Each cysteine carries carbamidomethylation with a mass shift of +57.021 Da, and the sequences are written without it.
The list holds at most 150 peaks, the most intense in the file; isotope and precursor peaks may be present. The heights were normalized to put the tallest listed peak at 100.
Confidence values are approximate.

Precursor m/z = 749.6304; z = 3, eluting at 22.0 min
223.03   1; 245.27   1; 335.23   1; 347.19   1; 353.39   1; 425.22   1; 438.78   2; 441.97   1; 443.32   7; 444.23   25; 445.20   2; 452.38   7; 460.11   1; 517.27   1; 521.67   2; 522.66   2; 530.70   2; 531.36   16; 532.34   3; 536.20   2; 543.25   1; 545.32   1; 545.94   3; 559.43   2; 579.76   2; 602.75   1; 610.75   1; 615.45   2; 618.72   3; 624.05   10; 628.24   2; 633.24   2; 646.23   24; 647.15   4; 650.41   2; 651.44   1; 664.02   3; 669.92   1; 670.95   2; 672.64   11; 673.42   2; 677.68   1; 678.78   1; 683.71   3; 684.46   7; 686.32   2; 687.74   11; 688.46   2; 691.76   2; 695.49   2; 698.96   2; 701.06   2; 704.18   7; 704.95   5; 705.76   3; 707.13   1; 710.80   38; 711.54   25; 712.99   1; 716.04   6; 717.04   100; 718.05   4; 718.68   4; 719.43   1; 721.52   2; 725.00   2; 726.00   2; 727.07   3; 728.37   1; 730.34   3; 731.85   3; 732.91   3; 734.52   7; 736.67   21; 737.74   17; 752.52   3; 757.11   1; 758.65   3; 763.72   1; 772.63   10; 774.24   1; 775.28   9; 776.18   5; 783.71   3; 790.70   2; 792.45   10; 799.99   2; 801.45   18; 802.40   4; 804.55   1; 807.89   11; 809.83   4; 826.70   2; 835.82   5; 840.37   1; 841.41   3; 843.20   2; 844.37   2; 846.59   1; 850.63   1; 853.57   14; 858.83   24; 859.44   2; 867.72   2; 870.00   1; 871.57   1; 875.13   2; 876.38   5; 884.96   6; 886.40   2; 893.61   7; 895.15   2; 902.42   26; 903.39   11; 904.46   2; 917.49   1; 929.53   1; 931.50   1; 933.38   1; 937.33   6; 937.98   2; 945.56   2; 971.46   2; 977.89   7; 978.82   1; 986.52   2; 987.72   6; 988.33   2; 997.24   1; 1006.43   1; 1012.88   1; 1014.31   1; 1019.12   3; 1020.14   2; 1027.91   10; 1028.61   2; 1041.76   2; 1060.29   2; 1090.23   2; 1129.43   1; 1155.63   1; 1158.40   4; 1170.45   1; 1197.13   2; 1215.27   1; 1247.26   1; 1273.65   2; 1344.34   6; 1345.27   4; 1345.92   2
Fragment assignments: 444.23 is y4, 531.36 is y5, 646.23 is y6, 775.28 is y7, 772.63 is y14++, 807.89 is y15++, 704.18 is b7, 876.38 is b9, 1158.40 is b11, 579.76 is b11++, 1344.34 is b13, 672.64 is b13++, 736.67 is b14++, 801.45 is b15++, 858.83 is b16++, 902.42 is b17++, 530.70 is b11-H3PO4++, 624.05 is b13-H3PO4++, 687.74 is b14-H3PO4++, 752.52 is b15-H3PO4++, 792.45 is b15-H2O++, 809.83 is b16-H3PO4++, 853.57 is b17-H3PO4++, 937.33 is b19-H3PO4++, 1027.91 is b20-H2O++, 717.04 is p-H3PO4+++, 445.20 is y4 13C, 532.34 is y5 13C, 647.15 is y6 13C, 776.18 is y7 13C, 1345.27 is b13 13C
Leading candidate: RQSSSSAGDS(+79.97)DGEQEDSPATR
Match confidence: 98%
Mods: phosphorylation on S10; Elemental formula: C81H132N29O44P; Calculated mass: 2245.8721 Da; Matched intensity: 54%; Bonds covered: 9 of 20; Protein's organism: Mus musculus; Observed mass: 2245.869 Da

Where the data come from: Biological source: Mus musculus. Tissue protein extracts separated by SDS-PAGE (65 µg), gel slices digested in-gel with trypsin; phosphopeptides enriched by SCX fractionation and IMAC; LC-MS/MS on LTQ-Velos-Orbitrap. Conditions of this sample: run type: fraction series; material: testis; extract: phosphopeptides, SCX-IMAC enrichment; fraction: 11. The proteins underwent trypsin digestion. MS/MS fragmentation: CID. Fragment masses are of low resolution, good to about 0.5 m/z.